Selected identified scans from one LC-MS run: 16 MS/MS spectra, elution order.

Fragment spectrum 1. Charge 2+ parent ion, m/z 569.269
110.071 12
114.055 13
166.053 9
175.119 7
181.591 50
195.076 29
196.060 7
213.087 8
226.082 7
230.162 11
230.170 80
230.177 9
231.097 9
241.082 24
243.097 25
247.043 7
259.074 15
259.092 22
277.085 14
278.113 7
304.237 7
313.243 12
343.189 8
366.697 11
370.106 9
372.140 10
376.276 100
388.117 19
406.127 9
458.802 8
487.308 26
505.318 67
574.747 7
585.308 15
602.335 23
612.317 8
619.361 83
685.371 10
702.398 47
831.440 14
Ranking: {"(ac)-AEEM(ox)NEK(tmt)": 0.99}
Modifications: acetylation on the N-terminus, oxidation on M4 and a TMT 6/10/11-plex tag on K7 | Chemical formula: C43[13C]4H77N10[15N]O19S
Labelled peaks: b1 114.055, cleaved tag 230.170, EE-28 internal 231.097, EE-18 internal 241.082, b2 243.097, EM(ox)-18 internal 259.074, EE internal 259.092, EM(ox) internal 277.085, b3 372.140, y1 376.276, EEM(ox)-18 internal 388.117, EEM(ox) internal 406.127, y2-18 487.308, y2 505.318, y3-17 602.335, y3 619.361, y4-64 702.398, y5-64 831.440

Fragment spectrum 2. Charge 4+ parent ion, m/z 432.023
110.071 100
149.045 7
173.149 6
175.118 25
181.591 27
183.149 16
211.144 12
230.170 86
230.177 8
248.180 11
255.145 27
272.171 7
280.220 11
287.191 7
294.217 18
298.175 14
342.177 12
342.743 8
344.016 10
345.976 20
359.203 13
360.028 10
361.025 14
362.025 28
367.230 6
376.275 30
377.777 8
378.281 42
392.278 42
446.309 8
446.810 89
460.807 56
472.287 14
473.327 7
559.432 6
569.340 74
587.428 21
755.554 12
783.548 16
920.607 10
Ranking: {"(tmt)-K(tmt)PVHHVPLSPR": 0.99}
Modifications: a TMT 6/10/11-plex tag on the N-terminus and a TMT 6/10/11-plex tag on K1 | Chemical formula: C74[13C]8H135N21[15N]2O17
Labelled peaks: immonium H 110.071, y1 175.118, PL-28 internal 183.149, PL internal 211.144, cleaved tag 230.170, y2-17 255.145, y2 272.171, b1^2+ 294.217, PLS internal 298.175, y3-17 342.177, b2^2+ 342.743, y3 359.203, b3^2+ 392.278, b4^2+ 460.807, y4 472.287, a1 559.432, y5 569.340, b1 587.428, a3 755.554, b3 783.548, b4 920.607

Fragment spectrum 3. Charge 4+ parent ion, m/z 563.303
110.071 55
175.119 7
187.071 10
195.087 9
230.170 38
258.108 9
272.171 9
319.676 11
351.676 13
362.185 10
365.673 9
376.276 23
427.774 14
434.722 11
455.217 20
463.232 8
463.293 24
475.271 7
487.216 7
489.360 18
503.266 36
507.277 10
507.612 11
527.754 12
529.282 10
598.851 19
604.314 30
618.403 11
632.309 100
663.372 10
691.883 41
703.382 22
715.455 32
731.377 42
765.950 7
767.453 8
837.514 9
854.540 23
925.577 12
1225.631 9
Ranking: {"(tmt)-SGEEVHGEAAEAPQK(tmt)PR": 0.99}
Modifications: a TMT 6/10/11-plex tag on the N-terminus and a TMT 6/10/11-plex tag on K15 | Chemical formula: C90[13C]8H158N26[15N]2O32
Labelled peaks: immonium H 110.071, y1 175.119, GE internal 187.071, HG internal 195.087, cleaved tag 230.170, GEA internal 258.108, y2 272.171, y5^2+ 427.774, b6^2+ 434.722, b7^2+ 463.232, y6^2+ 463.293, a3 475.271, b3 503.266, y12^3+ 507.277, y12^3+ iso1 507.612, b8^2+ 527.754, y9^2+ 598.851, a4 604.314, b4 632.309, y10^2+ 663.372, y11^2+ 691.883, a5 703.382, b5 731.377, y5-17 837.514, y5 854.540, y6 925.577

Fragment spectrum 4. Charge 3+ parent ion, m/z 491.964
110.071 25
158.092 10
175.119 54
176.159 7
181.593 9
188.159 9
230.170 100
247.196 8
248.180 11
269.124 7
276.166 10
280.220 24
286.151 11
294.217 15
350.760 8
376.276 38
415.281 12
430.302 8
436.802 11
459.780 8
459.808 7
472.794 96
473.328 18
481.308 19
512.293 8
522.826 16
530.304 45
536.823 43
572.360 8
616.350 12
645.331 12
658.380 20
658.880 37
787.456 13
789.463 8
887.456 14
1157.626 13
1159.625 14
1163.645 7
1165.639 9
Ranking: {"(tmt)-K(tmt)LEDQVQR": 0.99}
Modifications: a TMT 6/10/11-plex tag on the N-terminus and a TMT 6/10/11-plex tag on K1 | Chemical formula: C58[13C]8H114N16[15N]2O19
Labelled peaks: y1-17 158.092, y1 175.119, cleaved tag 230.170, y2-17 286.151, b1^2+ 294.217, b2^2+ 350.760, b3^2+ 415.281, b4^2+ 472.794, y4-18 512.293, y4 530.304, b5^2+ 536.823, y5 645.331, y7 887.456

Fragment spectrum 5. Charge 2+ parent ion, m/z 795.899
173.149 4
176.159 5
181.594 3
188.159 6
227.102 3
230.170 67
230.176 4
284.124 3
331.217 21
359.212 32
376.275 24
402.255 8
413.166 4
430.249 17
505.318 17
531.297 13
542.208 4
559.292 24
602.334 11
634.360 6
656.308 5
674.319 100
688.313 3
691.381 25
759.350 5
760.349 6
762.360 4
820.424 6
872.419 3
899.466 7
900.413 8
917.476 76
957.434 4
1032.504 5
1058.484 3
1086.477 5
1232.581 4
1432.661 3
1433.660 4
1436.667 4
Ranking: {"(tmt)-EAEDPEGEEK(tmt)": 0.99}
Modifications: a TMT 6/10/11-plex tag on the N-terminus and a TMT 6/10/11-plex tag on K10 | Chemical formula: C61[13C]8H109N13[15N]2O27 | Organism: Sus scrofa
Labelled peaks: PE internal 227.102, cleaved tag 230.170, PEG internal 284.124, a1 331.217, b1 359.212, y1 376.275, a2 402.255, AEDP internal 413.166, b2 430.249, y2 505.318, a3 531.297, PEGEE internal 542.208, b3 559.292, y3 634.360, b4-18 656.308, b4 674.319, y4 691.381, y5 820.424, a6 872.419, y6-18 899.466, b6 900.413, y6 917.476, b7 957.434, y7 1032.504, a8 1058.484, b8 1086.477, y9 1232.581

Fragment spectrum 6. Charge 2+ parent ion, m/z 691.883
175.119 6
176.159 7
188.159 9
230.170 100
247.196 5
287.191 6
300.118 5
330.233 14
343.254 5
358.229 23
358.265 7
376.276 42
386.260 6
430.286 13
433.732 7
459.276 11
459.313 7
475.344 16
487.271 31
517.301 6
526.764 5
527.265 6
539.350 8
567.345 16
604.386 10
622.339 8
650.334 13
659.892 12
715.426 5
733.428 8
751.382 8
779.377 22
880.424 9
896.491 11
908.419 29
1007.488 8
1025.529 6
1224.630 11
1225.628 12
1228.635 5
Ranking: {"(tmt)-QEYEEVK(tmt)": 0.99}
Modifications: a TMT 6/10/11-plex tag on the N-terminus and a TMT 6/10/11-plex tag on K7 | Chemical formula: C56[13C]8H101N11[15N]2O20
Labelled peaks: cleaved tag 230.170, a1 330.233, b1 358.229, y1-18 358.265, y1 376.276, a2 459.276, y2 475.344, b2 487.271, y3 604.386, a3 622.339, b3 650.334, y4 733.428, a4 751.382, b4 779.377, a5 880.424, y5 896.491, b5 908.419, b6 1007.488, y6 1025.529

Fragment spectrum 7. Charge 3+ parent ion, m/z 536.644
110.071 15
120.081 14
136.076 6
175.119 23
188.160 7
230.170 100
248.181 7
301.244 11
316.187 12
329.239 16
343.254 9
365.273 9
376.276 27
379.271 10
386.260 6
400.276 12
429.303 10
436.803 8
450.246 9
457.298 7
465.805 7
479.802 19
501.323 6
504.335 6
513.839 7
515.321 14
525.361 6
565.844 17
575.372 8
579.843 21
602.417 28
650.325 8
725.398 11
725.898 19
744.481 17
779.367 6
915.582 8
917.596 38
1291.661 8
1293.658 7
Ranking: {"(tmt)-LK(tmt)EEAEFQR": 0.99}
Modifications: a TMT 6/10/11-plex tag on the N-terminus and a TMT 6/10/11-plex tag on K2 | Chemical formula: C66[13C]8H120N16[15N]2O21
Labelled peaks: immonium F 120.081, y1 175.119, cleaved tag 230.170, b1 343.254, y3 450.246, b4^2+ 479.802, b5^2+ 515.321, b6^2+ 579.843, y5 650.325, y6 779.367

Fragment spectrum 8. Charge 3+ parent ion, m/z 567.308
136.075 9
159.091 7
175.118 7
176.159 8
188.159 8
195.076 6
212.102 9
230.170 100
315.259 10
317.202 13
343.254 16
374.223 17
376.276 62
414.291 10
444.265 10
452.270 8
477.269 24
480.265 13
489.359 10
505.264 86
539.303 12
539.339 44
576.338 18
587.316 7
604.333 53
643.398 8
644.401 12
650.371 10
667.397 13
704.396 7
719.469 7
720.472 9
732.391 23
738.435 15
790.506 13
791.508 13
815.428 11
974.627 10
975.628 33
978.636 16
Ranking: {"(tmt)-SGMVQTEAQYK(tmt)": 0.99}
Modifications: a TMT 6/10/11-plex tag on the N-terminus and a TMT 6/10/11-plex tag on K11 | Chemical formula: C68[13C]8H124N16[15N]2O23S
Labelled peaks: immonium Y 136.075, cleaved tag 230.170, b1 317.202, b2 374.223, y1 376.276, a3 477.269, b3 505.264, y2 539.339, a4 576.338, b4 604.333, y3-17 650.371, y3 667.397, a5 704.396, b5 732.391, y4 738.435, b6-18 815.428

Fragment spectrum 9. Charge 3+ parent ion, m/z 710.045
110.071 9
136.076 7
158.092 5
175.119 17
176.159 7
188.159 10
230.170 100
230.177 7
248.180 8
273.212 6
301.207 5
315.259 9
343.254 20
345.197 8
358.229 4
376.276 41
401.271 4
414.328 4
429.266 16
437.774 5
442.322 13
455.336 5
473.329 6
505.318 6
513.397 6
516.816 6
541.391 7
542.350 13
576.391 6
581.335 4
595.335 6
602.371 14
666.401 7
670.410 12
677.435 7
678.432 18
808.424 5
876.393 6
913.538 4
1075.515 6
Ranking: {"(tmt)-AK(tmt)ESWEMSSEEK(tmt)": 0.99}
Modifications: a TMT 6/10/11-plex tag on the N-terminus, a TMT 6/10/11-plex tag on K2 and a TMT 6/10/11-plex tag on K12 | Chemical formula: C84[13C]12H153N18[15N]3O30S
Labelled peaks: cleaved tag 230.170, a1 273.212, b1 301.207, y1 376.276, b4^2+ 437.774, y2 505.318, b6^2+ 595.335, y5 808.424

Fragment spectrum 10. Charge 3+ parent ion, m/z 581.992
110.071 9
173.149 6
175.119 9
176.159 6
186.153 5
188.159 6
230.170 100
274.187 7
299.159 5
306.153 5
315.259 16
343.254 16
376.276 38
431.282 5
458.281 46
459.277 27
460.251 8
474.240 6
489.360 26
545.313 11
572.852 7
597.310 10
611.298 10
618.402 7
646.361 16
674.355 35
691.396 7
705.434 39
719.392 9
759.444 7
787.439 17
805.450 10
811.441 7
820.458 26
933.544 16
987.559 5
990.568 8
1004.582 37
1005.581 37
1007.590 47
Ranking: {"(tmt)-AGTPYTITLHGEVR": 0.90}
Modifications: a TMT 6/10/11-plex tag on the N-terminus | Chemical formula: C75[13C]4H127N20[15N]O23
Labelled peaks: immonium H 110.071, y1 175.119, cleaved tag 230.170, y2 274.187, y5^2+ 299.159, a3 431.282, b3 459.277, y4 460.251, y5 597.310, a5 691.396, b5 719.392, y7 811.441

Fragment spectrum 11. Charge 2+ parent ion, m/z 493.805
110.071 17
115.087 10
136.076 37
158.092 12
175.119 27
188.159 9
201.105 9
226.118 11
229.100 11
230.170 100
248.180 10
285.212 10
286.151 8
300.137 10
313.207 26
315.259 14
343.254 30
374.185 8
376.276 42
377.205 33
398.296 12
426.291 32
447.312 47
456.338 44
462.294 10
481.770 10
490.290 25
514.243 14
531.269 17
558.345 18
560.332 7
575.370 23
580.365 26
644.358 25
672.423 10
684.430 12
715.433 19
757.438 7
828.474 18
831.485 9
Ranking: {"(tmt)-ILPMAGR": 0.95}
Modifications: a TMT 6/10/11-plex tag on the N-terminus | Chemical formula: C41[13C]4H80N11[15N]O10S
Labelled peaks: y1-17 158.092, y1 175.119, cleaved tag 230.170, y3-17 286.151, PMA internal 300.137, a1 315.259, b1 343.254, b2 456.338, y5-17 514.243, y5 531.269, y6 644.358, b4 684.430

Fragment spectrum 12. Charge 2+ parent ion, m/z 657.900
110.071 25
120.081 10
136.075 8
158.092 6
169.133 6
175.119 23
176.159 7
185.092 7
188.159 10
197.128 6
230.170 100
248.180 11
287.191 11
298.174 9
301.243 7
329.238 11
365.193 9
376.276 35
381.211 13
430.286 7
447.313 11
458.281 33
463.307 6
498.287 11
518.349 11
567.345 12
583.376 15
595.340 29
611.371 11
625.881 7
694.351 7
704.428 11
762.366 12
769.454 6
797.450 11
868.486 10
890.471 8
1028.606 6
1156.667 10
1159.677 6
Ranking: {"(tmt)-GPGGIWAAK(tmt)": 0.99}
Modifications: a TMT 6/10/11-plex tag on the N-terminus and a TMT 6/10/11-plex tag on K9 | Chemical formula: C56[13C]8H101N13[15N]2O14
Labelled peaks: cleaved tag 230.170, b1 287.191, y1 376.276, y2-17 430.286, y2 447.313, b4 498.287, y3 518.349, a5 583.376, b5 611.371, y4 704.428, a6 769.454, b6 797.450, b7 868.486, y8 1028.606

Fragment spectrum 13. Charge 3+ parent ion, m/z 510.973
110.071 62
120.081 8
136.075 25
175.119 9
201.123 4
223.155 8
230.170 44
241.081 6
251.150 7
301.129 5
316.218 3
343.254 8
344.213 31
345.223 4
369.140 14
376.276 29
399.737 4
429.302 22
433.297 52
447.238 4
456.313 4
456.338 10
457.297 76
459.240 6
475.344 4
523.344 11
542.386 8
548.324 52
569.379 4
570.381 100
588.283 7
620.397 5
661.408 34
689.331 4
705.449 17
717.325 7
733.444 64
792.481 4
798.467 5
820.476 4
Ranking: {"(tmt)-NILYHLDGK(tmt)": 0.99}
Modifications: a TMT 6/10/11-plex tag on the N-terminus and a TMT 6/10/11-plex tag on K9 | Chemical formula: C65[13C]8H117N15[15N]2O18
Labelled peaks: immonium H 110.071, immonium Y 136.075, HL-28 internal 223.155, cleaved tag 230.170, HL internal 251.150, YH internal 301.129, a1 316.218, b1 344.213, y1 376.276, y5^2+ 399.737, a2 429.302, y2 433.297, b2 457.297, a3 542.386, y3 548.324, b3 570.381, y4 661.408, a4 705.449, b4 733.444, y5 798.467

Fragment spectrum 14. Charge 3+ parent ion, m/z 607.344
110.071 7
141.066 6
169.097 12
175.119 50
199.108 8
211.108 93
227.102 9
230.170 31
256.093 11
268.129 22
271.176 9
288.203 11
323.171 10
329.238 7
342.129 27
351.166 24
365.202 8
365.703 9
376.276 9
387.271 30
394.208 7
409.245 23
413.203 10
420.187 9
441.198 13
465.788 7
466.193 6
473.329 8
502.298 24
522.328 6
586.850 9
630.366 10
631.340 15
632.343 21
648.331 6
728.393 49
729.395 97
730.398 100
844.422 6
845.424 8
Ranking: {"(tmt)-DK(tmt)DLIESLSADR": 0.90}
Modifications: a TMT 6/10/11-plex tag on the N-terminus and a TMT 6/10/11-plex tag on K2 | Chemical formula: C72[13C]8H136N18[15N]2O27
Labelled peaks: y1 175.119, cleaved tag 230.170, b3^2+ 409.245, b4^2+ 465.788, b5^2+ 522.328, b6^2+ 586.850, b7^2+ 630.366, y6 648.331

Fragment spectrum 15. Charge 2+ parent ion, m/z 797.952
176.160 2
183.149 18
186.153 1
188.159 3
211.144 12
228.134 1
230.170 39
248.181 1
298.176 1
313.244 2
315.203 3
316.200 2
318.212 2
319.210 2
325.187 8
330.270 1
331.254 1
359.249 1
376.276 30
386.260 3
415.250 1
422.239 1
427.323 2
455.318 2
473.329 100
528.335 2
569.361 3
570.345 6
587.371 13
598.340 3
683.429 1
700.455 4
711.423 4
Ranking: {"(tmt)-GGALYTPSWGK(tmt)": 0.90}
Modifications: a TMT 6/10/11-plex tag on the N-terminus and a TMT 6/10/11-plex tag on K11 | Chemical formula: C69[13C]8H117N15[15N]2O19
Labelled peaks: cleaved tag 230.170, y1-17 359.249, y1 376.276, b3 415.250, b4 528.335

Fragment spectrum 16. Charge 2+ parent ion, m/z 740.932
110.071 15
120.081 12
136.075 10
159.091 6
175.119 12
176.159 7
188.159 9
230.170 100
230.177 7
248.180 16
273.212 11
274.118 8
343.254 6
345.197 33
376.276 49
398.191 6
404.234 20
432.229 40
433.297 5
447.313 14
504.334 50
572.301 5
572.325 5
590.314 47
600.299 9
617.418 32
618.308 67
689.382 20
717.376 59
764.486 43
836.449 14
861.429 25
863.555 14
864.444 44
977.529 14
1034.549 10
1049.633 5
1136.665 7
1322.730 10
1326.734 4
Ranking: {"(tmt)-DSWVFLGAK(tmt)": 0.99}
Modifications: a TMT 6/10/11-plex tag on the N-terminus and a TMT 6/10/11-plex tag on K9 | Chemical formula: C65[13C]8H111N13[15N]2O17
Labelled peaks: immonium F 120.081, immonium W 159.091, cleaved tag 230.170, SW internal 274.118, b1 345.197, y1 376.276, a2 404.234, b2 432.229, y2 447.313, y3 504.334, a3 590.314, b3-18 600.299, y4 617.418, b3 618.308, a4 689.382, b4 717.376, y5 764.486, a5 836.449, y6 863.555, b5 864.444, b6 977.529, b7 1034.549, y7 1049.633, y8 1136.665

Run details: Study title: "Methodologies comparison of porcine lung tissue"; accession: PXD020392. The sample under study is from Sus scrofa domesticus. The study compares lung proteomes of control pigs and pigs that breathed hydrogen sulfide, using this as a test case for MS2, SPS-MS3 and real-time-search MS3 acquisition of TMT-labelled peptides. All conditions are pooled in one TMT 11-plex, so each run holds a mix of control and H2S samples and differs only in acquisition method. Experimental condition: material: lung tissue; tmt mix: control and hydrogen sulfide inhalation lung samples; fraction: fraction 4. Enzyme: trypsin. Instrument used: Orbitrap Fusion Lumos. Fragmentation used: HCD.